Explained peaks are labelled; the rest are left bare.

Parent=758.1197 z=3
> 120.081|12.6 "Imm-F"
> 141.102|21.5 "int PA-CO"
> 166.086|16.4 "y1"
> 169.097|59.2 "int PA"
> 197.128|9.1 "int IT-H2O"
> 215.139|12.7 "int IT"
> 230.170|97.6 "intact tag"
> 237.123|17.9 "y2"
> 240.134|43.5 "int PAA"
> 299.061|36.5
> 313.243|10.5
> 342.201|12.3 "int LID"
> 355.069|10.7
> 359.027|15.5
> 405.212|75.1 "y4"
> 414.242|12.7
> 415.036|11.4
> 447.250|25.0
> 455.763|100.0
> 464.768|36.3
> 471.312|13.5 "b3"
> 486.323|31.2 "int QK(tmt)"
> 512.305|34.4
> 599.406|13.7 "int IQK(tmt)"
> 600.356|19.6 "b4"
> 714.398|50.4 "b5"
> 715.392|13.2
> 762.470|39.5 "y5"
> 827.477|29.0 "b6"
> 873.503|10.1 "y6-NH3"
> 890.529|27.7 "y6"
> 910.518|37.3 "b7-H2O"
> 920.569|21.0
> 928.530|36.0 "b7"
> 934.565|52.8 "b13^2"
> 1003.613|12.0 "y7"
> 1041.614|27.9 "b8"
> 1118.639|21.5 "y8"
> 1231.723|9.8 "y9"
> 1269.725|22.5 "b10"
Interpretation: (tmt)-LGAENITLIDIQK(tmt)PAAF
Probability: 0.99
Runners-up: nothing close
Modifications: a TMT 6/10/11-plex tag on the N-terminus and a TMT 6/10/11-plex tag on K13; Chemical formula: C99[13C]8H176N22[15N]2O29; Share of listed intensity explained: 72%; Specificity: one end was not made by the enzyme; Stretches of unproven order: L1-A3, P14-A15

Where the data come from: Derived from Oceanidesulfovibrio marinus. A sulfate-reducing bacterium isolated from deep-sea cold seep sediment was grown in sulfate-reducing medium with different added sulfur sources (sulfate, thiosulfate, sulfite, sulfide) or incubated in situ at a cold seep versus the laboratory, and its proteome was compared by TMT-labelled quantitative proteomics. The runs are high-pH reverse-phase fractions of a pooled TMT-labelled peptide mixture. Recorded for this sample: run type: fraction series; strain: CS1; material: cells. Digested with trypsin. The instrument in this experiment was Q Exactive Plus; ions were fragmented by HCD.